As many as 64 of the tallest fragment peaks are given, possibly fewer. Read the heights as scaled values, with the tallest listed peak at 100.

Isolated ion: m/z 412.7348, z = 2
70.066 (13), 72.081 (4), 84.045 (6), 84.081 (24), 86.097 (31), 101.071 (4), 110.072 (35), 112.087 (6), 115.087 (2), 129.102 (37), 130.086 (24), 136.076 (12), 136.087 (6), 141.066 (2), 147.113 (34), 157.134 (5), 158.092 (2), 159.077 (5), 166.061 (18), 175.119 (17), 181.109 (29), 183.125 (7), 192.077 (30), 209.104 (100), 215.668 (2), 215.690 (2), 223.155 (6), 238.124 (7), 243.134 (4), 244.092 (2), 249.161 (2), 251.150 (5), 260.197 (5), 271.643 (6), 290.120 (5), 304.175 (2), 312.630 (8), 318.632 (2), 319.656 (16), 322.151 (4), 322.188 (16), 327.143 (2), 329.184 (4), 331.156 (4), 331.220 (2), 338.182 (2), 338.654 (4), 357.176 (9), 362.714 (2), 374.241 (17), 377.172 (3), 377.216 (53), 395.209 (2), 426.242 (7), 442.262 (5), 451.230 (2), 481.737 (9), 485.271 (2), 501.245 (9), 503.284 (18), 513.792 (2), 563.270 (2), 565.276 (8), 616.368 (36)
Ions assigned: 147.113 y1 +K, 260.197 y2 +L, 374.241 y4 +GG, 503.284 y5 +E, 616.368 y6 +I, 377.216 y7++ +H, 209.104 b2 +AH, 322.188 b3 +I, 451.230 b4 +E, 565.276 b6 +GG, 129.102 y1-H2O, 130.086 y1-NH3, 485.271 y5-H2O, 304.175 b3-H2O, 181.109 a2, 223.155 int HI-CO, 243.134 int IE, 244.092 int EGG, 251.150 int HI, 357.176 int IEGG, 84.045 imm E-H2O, 84.081 imm K-NH3, 86.097 imm L/I, 110.072 imm H
Peptide: AHIEGGLK, secure, 99%
Formula: C36H61N11O11; Theoretical neutral mass: 823.4552 Da; Precursor mass error: -0.2 ppm; Intensity explained: 67%; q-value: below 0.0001; Species: Frankia alni; Observed mass: 823.455 Da

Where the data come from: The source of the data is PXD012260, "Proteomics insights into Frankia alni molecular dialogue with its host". Sample: Frankia alni ACN14a. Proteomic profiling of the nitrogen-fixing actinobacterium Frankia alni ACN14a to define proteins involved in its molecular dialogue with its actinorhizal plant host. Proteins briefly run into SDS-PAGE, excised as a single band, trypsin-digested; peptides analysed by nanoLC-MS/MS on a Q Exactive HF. Peptides were produced with trypsin as the protease.